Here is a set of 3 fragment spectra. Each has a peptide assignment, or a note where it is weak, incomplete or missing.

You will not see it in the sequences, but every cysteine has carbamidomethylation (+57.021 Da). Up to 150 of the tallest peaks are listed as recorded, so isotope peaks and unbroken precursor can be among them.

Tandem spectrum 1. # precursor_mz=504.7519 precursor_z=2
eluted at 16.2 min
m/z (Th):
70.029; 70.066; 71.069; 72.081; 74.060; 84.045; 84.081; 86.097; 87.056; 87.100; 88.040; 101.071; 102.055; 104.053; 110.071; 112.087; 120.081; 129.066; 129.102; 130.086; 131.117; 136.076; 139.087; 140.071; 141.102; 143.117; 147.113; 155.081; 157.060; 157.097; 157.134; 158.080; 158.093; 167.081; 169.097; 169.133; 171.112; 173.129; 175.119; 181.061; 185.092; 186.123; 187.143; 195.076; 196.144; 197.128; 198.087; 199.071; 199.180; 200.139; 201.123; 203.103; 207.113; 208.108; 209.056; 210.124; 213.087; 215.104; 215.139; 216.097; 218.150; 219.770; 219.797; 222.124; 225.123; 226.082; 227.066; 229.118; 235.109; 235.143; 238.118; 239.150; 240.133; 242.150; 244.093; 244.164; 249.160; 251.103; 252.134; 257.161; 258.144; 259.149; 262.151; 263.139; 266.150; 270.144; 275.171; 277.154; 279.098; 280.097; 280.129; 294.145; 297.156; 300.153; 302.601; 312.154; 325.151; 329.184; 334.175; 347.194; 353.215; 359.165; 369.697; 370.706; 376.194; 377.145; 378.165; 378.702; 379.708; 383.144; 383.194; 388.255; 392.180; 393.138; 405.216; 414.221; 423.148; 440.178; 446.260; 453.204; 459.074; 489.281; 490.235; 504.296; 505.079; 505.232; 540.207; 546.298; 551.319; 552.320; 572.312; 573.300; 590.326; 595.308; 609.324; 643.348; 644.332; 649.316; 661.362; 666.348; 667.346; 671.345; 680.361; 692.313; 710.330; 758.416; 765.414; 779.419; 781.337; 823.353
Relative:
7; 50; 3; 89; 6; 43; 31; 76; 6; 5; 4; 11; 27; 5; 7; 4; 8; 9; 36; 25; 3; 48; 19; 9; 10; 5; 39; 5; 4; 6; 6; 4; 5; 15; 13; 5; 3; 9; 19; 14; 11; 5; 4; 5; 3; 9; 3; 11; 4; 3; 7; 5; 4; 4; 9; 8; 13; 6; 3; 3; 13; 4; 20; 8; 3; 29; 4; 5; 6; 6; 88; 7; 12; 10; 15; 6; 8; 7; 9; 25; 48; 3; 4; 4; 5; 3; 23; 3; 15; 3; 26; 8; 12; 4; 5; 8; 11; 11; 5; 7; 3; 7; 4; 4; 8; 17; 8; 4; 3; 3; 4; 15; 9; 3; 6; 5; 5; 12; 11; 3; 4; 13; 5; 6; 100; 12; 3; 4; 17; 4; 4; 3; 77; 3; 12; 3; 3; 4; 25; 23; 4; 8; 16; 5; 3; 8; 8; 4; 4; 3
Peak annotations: 147.113: y1 +K | 275.171: y2 +Q | 388.255: y3 +I | 551.319: y4 +Y | 666.348: y5 +D | 765.414: y6 +V | 244.093: b2 +EN | 129.102: y1-18 | 130.086: y1-17 | 257.161: y2-18 | 258.144: y2-17 | 649.316: y5-17 | 226.082: b2-18 | 227.066: b2-17 | 325.151: b3-18 | 440.178: b4-18 | 102.055: a1 | 216.097: a2 | 378.165: int VDY | 392.180: int DYI | 405.216: int YIQ | 72.081: imm V | 84.045: imm E-18 | 84.081: imm K-17 | 86.097: imm L/I | 87.056: imm N | 88.040: imm D | 101.071: imm Q | 136.076: imm Y | 87.100: imm L/I isotope | 259.149: y2-17 isotope | 552.320: y4 isotope | 667.346: y5 isotope
Likeliest peptide: ENVDYIQK
Conf.: very high
Alternative assignments: -
Molecular formula: C44H69N11O16 | Monoisotopic mass: 1007.4924 Da | Protein match: Merozoite surface protein 9 (MSP9, Q8I5D2) | Position in protein: 167-174

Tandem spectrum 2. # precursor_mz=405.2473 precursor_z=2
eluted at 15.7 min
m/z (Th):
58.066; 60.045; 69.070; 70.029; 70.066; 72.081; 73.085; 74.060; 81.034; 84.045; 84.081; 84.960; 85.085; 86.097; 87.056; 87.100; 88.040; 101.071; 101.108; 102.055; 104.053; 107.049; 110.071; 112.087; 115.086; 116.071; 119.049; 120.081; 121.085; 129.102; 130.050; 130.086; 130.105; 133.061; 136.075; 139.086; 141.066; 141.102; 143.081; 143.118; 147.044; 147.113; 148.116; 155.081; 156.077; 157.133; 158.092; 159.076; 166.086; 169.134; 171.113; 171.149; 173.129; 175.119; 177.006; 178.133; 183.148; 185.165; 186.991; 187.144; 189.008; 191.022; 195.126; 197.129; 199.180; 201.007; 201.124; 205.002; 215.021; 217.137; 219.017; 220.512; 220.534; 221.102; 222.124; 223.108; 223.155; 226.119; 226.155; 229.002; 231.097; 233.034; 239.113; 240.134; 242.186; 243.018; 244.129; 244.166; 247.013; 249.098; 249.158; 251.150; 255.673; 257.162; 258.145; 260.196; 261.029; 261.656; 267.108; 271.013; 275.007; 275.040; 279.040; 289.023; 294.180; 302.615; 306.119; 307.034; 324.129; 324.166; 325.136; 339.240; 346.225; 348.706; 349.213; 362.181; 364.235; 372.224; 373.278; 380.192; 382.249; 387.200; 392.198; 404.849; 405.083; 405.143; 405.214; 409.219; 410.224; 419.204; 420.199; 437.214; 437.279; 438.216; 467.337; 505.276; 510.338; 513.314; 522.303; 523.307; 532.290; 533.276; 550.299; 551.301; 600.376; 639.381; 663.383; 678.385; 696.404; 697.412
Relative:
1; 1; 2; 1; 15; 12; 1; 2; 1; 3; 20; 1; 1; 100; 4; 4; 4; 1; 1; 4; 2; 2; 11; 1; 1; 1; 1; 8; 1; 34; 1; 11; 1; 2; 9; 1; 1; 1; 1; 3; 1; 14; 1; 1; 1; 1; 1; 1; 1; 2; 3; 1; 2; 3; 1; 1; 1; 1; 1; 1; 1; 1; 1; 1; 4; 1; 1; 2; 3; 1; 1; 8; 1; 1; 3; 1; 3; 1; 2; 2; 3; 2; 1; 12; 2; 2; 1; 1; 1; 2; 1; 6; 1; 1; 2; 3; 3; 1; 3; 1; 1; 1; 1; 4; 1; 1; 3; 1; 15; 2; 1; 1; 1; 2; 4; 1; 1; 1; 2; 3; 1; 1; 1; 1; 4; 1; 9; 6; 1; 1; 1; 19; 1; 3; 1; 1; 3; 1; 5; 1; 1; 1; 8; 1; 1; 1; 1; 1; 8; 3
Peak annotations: 147.113: y1 +K | 260.196: y2 +I | 373.278: y3 +L | 696.404: y6 +HEG | 348.706: y6^2+ | 251.150: b2 +IH | 380.192: b3 +E | 437.214: b4 +G | 550.299: b5 +L | 663.383: b6 +I | 129.102: y1-18 | 130.086: y1-17 | 242.186: y2-18 | 362.181: b3-18 | 419.204: b4-18 | 532.290: b5-18 | 223.155: a2 | 409.219: a4 | 522.303: a5 | 143.118: int GL-28 | 171.113: int GL | 239.113: int HE-28 | 249.098: int HE-18 | 267.108: int HE | 306.119: int HEG-18 | 324.129: int HEG | 84.045: imm E-18 | 84.081: imm K-17 | 86.097: imm L/I | 101.108: imm K | 102.055: imm E | 110.071: imm H | 85.085: imm K-17 isotope | 87.100: imm L/I isotope | 130.105: y1-18 isotope | 148.116: y1 isotope | 410.224: a4 isotope | 438.216: b4 isotope | 523.307: a5 isotope | 551.301: b5 isotope | 697.412: y6 isotope
Likeliest peptide: IHEGLIK
Conf.: high
Alternative assignments: -
Molecular formula: C37H64N10O10 | Monoisotopic mass: 808.4807 Da | Protein match: Erythrocyte membrane protein 1 (var, B5LH41) | Position in protein: 40-46

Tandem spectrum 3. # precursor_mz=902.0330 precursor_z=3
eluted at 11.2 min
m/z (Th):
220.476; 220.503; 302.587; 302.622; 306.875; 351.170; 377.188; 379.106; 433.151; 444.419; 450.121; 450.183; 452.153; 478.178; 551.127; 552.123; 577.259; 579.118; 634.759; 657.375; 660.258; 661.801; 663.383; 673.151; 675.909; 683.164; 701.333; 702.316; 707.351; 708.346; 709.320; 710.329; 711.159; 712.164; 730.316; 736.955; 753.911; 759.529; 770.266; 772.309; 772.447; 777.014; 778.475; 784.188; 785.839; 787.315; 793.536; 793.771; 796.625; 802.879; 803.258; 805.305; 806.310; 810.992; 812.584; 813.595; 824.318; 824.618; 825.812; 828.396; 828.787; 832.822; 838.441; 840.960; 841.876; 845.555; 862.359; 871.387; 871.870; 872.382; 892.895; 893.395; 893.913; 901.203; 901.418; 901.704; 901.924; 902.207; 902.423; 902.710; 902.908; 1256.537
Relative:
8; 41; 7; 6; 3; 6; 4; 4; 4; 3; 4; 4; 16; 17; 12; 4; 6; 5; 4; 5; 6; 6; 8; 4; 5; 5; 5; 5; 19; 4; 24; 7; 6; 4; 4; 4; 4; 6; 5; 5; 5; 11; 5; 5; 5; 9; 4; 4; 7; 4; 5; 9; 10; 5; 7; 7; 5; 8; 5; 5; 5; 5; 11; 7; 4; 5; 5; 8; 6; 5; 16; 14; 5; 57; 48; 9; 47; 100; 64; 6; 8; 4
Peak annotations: no ion series assigned
Likeliest peptide: unidentified

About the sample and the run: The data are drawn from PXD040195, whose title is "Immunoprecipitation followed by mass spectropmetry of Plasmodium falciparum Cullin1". The material is from Plasmodium falciparum 3D7. Immunoprecipitation–mass spectrometry was used to identify interacting partners of Plasmodium falciparum cullin-1. GFP-Trap pull-downs from parasites expressing endogenously GFP-tagged PfCullin-1 were compared with pull-downs from a GFP-expressing control line, in three independent experiments. Conditions of this sample: material: parasite lysate (asexual erythrocytic stages); genotype: PfCullin-1 GFP knock-in; treatment: GFP-Trap immunoprecipitation; time: asynchronous culture; medium: RPMI 1640-albumax with human erythrocytes; extract: GFP-Trap eluate, in-gel tryptic digest. Proteins were digested with trypsin. Instrument and fragmentation method: Q Exactive HF, HCD.